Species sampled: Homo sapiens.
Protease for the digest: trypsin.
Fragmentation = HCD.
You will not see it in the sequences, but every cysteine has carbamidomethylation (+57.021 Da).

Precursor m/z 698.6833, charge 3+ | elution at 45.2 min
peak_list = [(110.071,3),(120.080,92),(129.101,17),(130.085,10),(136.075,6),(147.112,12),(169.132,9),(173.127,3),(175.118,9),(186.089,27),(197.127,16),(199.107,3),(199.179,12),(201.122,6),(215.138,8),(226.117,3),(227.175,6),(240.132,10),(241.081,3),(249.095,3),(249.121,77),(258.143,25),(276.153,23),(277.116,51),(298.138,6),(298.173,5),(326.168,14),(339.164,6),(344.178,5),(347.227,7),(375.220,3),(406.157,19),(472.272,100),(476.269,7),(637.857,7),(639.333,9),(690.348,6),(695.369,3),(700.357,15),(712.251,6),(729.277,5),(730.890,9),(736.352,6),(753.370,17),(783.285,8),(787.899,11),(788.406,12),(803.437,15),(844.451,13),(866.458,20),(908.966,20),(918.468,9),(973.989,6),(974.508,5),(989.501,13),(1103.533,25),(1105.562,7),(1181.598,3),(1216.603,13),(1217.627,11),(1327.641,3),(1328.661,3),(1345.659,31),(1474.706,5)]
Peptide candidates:
  FEELNADLFRGTLDPVEK via the M+1 peak [strong, 90%]
Mods: none | Theoretical neutral mass: 2092.0477 Da | Backbone bonds with an ion: 10 of 17 | Source protein: Heat shock cognate 71 kDa protein (HSPA8, P11142) | Protein's organism: Homo sapiens | Observed mass: 2093.028 Da (M+1 peak)
What each peak is: 120.080 [immonium F], 129.101 [y(1)-H2O], 130.085 [y(1)-NH3], 147.112 [y(1)], 169.132 [internal-PV-CO], 197.127 [internal-PV], 215.138 [internal-TL], 249.121 [a(2)], 258.143 [y(2)-H2O], 276.153 [y(2)], 277.116 [b(2)], 326.168 [internal-LDP], 375.220 [y(3)], 406.157 [b(3)], 472.272 [y(4)], 637.857 [y(11)^2], 695.369 [y(12)^2], 730.890 [y(13)^2], 787.899 [y(14)^2], 788.406 [y(14)^2 M+1], 844.451 [y(15)^2], 908.966 [y(16)^2]